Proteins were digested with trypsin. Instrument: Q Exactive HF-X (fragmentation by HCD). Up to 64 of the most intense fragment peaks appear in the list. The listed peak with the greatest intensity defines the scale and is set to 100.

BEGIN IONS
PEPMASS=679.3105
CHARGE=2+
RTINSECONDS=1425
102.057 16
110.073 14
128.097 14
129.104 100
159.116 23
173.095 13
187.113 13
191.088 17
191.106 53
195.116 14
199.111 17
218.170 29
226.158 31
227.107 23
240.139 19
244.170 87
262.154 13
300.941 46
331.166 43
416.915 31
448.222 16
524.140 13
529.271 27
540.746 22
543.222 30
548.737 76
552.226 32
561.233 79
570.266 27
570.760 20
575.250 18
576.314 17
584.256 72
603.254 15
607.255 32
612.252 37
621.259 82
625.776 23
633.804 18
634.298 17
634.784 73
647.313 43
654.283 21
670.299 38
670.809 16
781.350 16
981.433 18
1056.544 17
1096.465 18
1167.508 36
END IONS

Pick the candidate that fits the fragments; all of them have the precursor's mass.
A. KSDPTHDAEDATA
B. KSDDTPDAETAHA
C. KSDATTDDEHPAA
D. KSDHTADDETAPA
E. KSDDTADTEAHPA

Answer: A (KSDPTHDAEDATA). Match counts for b and y ions: 10 for A, 2 for B, 2 for C, 3 for D and 2 for E.

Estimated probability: 0.90
Ion assignments: [(191.11, "y2"), (331.17, "b3"), (529.27, "b5"), (781.35, "b7"), (981.43, "b9"), (1096.47, "b10"), (548.74, "b10²⁺"), (1167.51, "b11"), (584.26, "b11²⁺"), (634.78, "b12²⁺"), (173.10, "y2-H2O"), (199.11, "b2-NH3"), (575.25, "b11-H2O²⁺"), (625.78, "b12-H2O²⁺"), (670.30, "precursor-H2O²⁺"), (102.06, "Imm-E"), (110.07, "Imm-H")]